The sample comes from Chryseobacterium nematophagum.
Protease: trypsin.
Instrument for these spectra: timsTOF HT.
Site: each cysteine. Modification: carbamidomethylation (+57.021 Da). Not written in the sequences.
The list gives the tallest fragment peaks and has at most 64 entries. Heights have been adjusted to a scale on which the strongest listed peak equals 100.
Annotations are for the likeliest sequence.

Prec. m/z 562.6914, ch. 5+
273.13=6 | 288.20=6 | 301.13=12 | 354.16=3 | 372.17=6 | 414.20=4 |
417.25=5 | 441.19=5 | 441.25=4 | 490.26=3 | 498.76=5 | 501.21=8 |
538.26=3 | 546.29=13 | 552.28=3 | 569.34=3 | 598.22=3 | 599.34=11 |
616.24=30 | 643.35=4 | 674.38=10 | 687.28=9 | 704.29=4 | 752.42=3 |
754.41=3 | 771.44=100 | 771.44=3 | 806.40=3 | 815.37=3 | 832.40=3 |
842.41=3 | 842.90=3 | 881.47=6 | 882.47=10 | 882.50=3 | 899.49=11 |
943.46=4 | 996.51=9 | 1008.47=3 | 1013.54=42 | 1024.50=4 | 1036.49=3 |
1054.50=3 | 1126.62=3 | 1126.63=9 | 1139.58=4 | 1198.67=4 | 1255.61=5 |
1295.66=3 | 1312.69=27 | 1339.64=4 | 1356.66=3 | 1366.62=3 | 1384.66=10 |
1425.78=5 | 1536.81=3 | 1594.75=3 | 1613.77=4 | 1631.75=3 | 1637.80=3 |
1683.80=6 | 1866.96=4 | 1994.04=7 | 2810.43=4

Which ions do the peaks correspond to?
- 288.20: y2+ +IR
- 417.25: y3+ +E
- 546.29: y4+ +E
- 674.38: y5+ +K
- 771.44: y6+ +P
- 899.49: y7+ +Q
- 1013.54: y8+ +N
- 1126.62: y9+ +I
- 599.34: y10++ +A
- 1312.69: y11+ +D
- 1425.78: y12+ +I
- 1866.96: y16+
- 301.13: b2+ +HY
- 372.17: b3+ +A
- 501.21: b4+ +E
- 616.24: b5+ +D
- 687.28: b6+ +A
- 815.37: b7+ +K
- 943.46: b8+ +K
- 1255.61: b11+ +PQS
- 1384.66: b12+ +E
- 538.26: b14+++ +ID
- 1683.80: b15+ +A
- 842.41: b15++
- 754.41: y6-NH3+
- 882.47: y7-NH3+
- 441.25: y7-H2O++
- 996.51: y8-NH3+
- 498.76: y8-NH3++
- 1295.66: y11-NH3+
- 1536.81: y13-H2O+
- 354.16: b3-H2O+
- 598.22: b5-H2O+
- 1594.75: b14-H2O+
- 273.13: a2+
- 1356.66: a12+
- 414.20: int. DAIN
- 842.90: b15++ iso1

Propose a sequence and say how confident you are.
1. HYAEDAKKPQSEIDAINQPKEEIR	99%